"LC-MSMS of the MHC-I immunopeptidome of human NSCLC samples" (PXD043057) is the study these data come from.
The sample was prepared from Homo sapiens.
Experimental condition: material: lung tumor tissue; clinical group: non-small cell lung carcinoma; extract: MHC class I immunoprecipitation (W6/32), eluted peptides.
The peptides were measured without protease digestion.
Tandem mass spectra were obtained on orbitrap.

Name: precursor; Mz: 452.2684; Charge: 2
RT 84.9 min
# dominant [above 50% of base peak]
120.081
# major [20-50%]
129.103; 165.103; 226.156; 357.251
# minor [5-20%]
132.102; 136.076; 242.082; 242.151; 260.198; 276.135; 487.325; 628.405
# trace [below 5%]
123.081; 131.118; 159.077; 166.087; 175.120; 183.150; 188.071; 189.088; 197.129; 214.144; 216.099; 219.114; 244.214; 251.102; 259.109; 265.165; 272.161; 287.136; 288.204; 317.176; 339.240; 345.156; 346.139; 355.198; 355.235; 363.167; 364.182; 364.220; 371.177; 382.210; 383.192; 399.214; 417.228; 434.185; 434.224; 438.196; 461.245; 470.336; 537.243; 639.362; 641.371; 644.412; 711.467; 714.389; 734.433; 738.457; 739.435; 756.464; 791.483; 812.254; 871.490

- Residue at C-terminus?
  L/I, leucine or isoleucine.

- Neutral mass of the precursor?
  The expression (m/z − 1.00728) × 2 evaluates to 902.522 Da.

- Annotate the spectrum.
  120.081 → immonium F
132.102 → y1+
159.077 → internal SA
216.099 → internal QS
226.156 → internal PK
259.109 → b2-NH3+
260.198 → y2+
272.161 → internal SAL
276.135 → b2+
287.136 → internal QSA
339.240 → y3-H2O+
345.156 → b3-H2O+
346.139 → b3-NH3+
357.251 → y3+
363.167 → b3+
470.336 → y4+
628.405 → y6+
738.457 → y7-H2O+
739.435 → y7-NH3+
756.464 → y7+

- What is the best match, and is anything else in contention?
  FQSALPKI
Probability correct: 0.99

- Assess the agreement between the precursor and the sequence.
  Expected m/z 452.2686; deviation -0.3 ppm.

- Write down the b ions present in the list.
  b2 and b3.

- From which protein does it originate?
  Interferon-stimulated 20 kDa exonuclease-like 2 (ISG20L2, Q9H9L3), residues 122 to 129.